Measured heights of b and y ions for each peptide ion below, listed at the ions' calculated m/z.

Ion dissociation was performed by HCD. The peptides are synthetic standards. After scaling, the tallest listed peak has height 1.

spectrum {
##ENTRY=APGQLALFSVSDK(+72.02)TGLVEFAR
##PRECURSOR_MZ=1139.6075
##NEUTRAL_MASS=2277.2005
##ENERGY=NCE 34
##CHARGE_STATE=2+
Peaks
169.097[0.235] b2;
175.119[0.416] y1;
226.119[0.149] b3;
246.156[0.111] y2;
354.177[0.790] b4;
393.224[0.417] y3;
467.261[0.865] b5;
522.267[0.319] y4;
538.298[0.364] b6;
621.336[0.199] y5;
651.382[0.256] b7;
734.420[0.064] y6;
791.441[0.261] y7;
798.451[0.098] b8;
892.489[0.258] y8;
1055.563[0.085] y19^2;
1092.605[0.765] y9;
1207.632[0.228] y10;
1294.664[0.884] y11;
1393.732[0.343] y12;
1480.764[1.000] y13;
1627.833[0.710] y14;
1740.917[0.244] y15;
1811.954[0.246] y16
}

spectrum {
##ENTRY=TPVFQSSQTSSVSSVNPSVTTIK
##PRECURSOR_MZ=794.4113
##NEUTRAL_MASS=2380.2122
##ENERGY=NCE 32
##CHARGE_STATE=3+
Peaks
147.113[0.326] y1;
199.108[0.083] b2;
298.176[0.126] b3;
361.245[0.139] y3;
373.226[0.326] y7^2;
445.245[0.124] b4;
561.361[0.020] y5;
566.814[0.076] y11^2;
573.303[0.123] b5;
648.393[0.019] y6;
660.335[0.032] b6;
703.380[0.014] y14^2;
745.445[0.749] y7;
747.367[0.089] b7;
753.904[0.181] y15^2;
859.488[1.000] y8;
861.449[0.111] y17^2;
875.426[0.384] b8;
958.557[0.311] y9;
976.473[0.109] b9;
1045.589[0.467] y10;
1132.621[0.390] y11;
1318.721[0.027] y13;
1506.801[0.024] y15
}

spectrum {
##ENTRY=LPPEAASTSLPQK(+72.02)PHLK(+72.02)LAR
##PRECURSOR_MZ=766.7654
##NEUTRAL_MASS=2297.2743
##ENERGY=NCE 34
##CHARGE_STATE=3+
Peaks
175.119[0.960] y1;
211.144[0.252] b2;
405.253[0.082] y6^2;
453.780[0.132] y7^2;
559.356[0.113] y4;
666.393[0.391] y10^2;
672.440[0.094] y5;
809.499[0.087] y6;
906.552[1.000] y7;
1044.576[0.125] y18^2;
1234.727[0.085] y9;
1331.779[0.919] y10
}

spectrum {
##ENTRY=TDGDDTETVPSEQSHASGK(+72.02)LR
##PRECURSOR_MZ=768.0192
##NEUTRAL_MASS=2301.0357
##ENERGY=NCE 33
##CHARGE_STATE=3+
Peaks
175.119[0.141] y1;
217.082[0.168] b2;
274.103[0.041] b3;
288.203[0.031] y2;
389.130[0.074] b4;
504.157[0.054] b5;
528.283[0.027] y9^2;
592.805[0.048] y10^2;
632.373[0.088] y5;
636.321[0.047] y11^2;
684.847[1.000] y12^2;
703.410[0.140] y6;
734.381[0.135] y13^2;
784.905[0.042] y14^2;
840.469[0.043] y7;
849.426[0.062] y15^2;
899.950[0.037] y16^2;
927.501[0.144] y8;
1055.559[0.060] y9;
1271.634[0.035] y11;
1368.687[0.377] y12
}

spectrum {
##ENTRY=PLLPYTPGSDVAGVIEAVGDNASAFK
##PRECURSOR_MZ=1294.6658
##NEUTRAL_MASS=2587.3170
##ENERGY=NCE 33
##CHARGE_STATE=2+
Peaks
147.113[0.234] y1;
211.144[1.000] b2;
294.181[0.193] y2;
324.228[0.296] b3;
365.218[0.174] y3;
421.281[0.143] b4;
452.250[0.206] y4;
584.344[0.099] b5;
637.330[0.194] y6;
685.392[0.107] b6;
752.357[0.071] y7;
809.379[0.615] y8;
908.447[0.217] y9;
952.473[0.161] y20^2;
979.484[0.285] y10;
1108.527[0.280] y11;
1221.611[0.312] y12;
1320.679[0.132] y13;
1377.701[0.137] y14;
1448.738[0.254] y15;
1547.806[0.133] y16;
1903.940[0.321] y20
}

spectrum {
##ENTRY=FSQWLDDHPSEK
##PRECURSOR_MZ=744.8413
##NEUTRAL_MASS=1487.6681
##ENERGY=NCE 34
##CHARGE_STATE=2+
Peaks
147.113[0.646] y1;
235.108[0.181] b2;
276.155[0.139] y2;
363.166[0.213] b3;
363.187[0.092] y3;
414.180[0.584] y7^2;
460.240[1.000] y4;
549.246[0.117] b4;
563.751[0.056] b9^2;
563.762[0.056] y9^2;
597.299[0.426] y5;
671.307[0.066] y11^2;
712.326[0.234] y6;
827.353[0.627] y7;
940.437[0.762] y8;
1029.443[0.467] b8;
1126.495[0.728] b9;
1126.516[0.728] y9;
1254.575[0.061] y10;
1341.607[0.080] y11
}

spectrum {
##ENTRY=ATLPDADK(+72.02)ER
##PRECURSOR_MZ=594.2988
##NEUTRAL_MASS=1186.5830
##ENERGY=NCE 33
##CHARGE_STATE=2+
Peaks
173.092[0.073] b2;
175.119[0.061] y1;
286.176[0.003] b3;
304.162[0.022] y2;
451.714[0.656] y7^2;
504.278[0.115] y3;
508.256[0.054] y8^2;
619.305[0.072] y4;
690.342[0.303] y5;
805.369[0.295] y6;
902.421[1.000] y7;
1015.505[0.068] y8;
1116.553[0.005] y9
}

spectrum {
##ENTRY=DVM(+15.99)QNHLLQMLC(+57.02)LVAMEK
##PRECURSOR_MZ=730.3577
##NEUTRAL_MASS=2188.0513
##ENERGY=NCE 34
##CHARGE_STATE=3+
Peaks
147.113[0.476] y1;
215.103[0.457] b2;
276.155[0.464] y2;
362.138[0.128] b3;
407.196[0.639] y3;
478.233[1.000] y4;
548.266[0.418] b9^2;
577.301[0.933] y5;
613.786[0.242] b10^2;
690.385[0.718] y6;
741.298[0.428] b6;
854.383[0.753] b7;
967.467[0.724] b8;
1095.525[0.920] b9;
1226.566[0.367] b10
}

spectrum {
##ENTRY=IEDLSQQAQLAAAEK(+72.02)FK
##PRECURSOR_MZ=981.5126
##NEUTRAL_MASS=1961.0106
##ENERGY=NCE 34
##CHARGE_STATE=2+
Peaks
147.113[0.123] y1;
243.134[0.326] b2;
294.181[0.185] y2;
358.161[1.000] b3;
471.245[0.080] b4;
494.297[0.393] y3;
558.277[0.064] b5;
623.340[0.292] y4;
686.336[0.049] b6;
694.377[0.412] y5;
765.414[0.448] y6;
814.394[0.034] b7;
836.451[0.514] y7;
885.431[0.028] b8;
949.535[0.352] y8;
1013.490[0.033] b9;
1077.594[0.252] y9;
1126.574[0.025] b10;
1148.631[0.503] y10;
1276.690[0.243] y11;
1404.748[0.087] y12;
1491.780[0.192] y13
}

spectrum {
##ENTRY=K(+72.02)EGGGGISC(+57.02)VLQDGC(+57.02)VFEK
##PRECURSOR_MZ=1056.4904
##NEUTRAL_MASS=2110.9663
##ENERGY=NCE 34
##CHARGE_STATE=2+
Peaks
147.113[0.437] y1;
276.155[0.310] y2;
330.166[0.594] b2;
387.187[0.396] b3;
423.224[1.000] y3;
444.209[0.115] b4;
501.230[0.088] b5;
522.292[0.364] y4;
558.252[0.284] b6;
597.795[0.058] y10^2;
671.336[0.187] b7;
739.344[0.185] y6;
758.368[0.080] b8;
1668.772[0.088] y15;
1725.793[0.163] y16;
1782.815[0.070] y17
}

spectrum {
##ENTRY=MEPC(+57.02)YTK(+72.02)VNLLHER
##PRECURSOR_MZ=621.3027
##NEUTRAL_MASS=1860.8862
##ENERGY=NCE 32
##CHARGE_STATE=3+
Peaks
175.119[0.839] y1;
261.090[0.638] b2;
277.656[0.103] y4^2;
304.162[0.245] y2;
334.198[0.009] y5^2;
391.219[0.192] y6^2;
440.754[0.047] y7^2;
441.220[1.000] y3;
540.812[0.062] y8^2;
554.305[0.582] y4;
591.336[0.254] y9^2;
654.802[0.009] b10^2;
667.389[0.297] y5;
672.867[0.100] y10^2;
781.432[0.551] y6;
782.285[0.011] b6;
880.500[0.258] y7;
1080.616[0.200] y8;
1181.664[0.218] y9;
1344.727[0.213] y10
}

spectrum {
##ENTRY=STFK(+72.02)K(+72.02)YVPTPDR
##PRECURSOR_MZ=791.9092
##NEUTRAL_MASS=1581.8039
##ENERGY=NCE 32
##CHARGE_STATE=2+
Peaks
175.119[0.426] y1;
189.087[0.046] b2;
290.146[0.050] y2;
336.155[0.048] b3;
387.199[0.094] y3;
450.229[0.011] b6^2;
488.246[0.045] y4;
536.271[0.202] b4;
585.299[1.000] y5;
624.335[0.077] y9^2;
684.367[0.323] y6;
736.388[0.091] b5;
847.431[0.446] y7;
998.519[0.009] b7;
1047.547[0.337] y8;
1247.663[0.066] y9;
1394.731[0.043] y10
}